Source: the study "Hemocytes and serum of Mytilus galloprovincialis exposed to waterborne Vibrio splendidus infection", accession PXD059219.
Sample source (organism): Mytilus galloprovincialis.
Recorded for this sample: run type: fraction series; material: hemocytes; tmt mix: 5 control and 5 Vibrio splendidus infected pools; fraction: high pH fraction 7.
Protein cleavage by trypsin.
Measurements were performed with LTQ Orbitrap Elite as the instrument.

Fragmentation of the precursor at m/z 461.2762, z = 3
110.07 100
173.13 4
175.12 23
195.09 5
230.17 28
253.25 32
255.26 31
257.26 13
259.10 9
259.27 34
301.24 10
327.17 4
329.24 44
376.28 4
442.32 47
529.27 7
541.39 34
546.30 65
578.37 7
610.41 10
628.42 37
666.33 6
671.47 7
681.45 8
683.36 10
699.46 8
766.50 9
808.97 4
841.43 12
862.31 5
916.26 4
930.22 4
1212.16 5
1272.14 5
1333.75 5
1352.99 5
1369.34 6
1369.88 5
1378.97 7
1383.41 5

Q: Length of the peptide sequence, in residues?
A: Number of residues: 11.

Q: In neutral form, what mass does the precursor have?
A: M = (m/z − 1.00728) × 3 = 1380.807 Da.

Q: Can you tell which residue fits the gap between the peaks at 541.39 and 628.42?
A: Observed 87.03, residue mass 87.03, matched to serine (S).

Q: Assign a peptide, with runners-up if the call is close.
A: {"(+229.16)-VIVSAHGNSLR": 0.99}

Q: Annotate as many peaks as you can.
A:
y1	175.12
y5	546.30
y6	683.36
y8	841.43
b1	329.24
b2	442.32
b3	541.39
b4	628.42
b5	699.46
y5-NH3	529.27
y6-NH3	666.33
b4-H2O	610.41
b5-H2O	681.45
a1	301.24
a5	671.47
int. HG	195.09
int. GNS	259.10
immonium H	110.07
intact tag	230.17

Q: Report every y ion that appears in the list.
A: y1, y5, y6 and y8.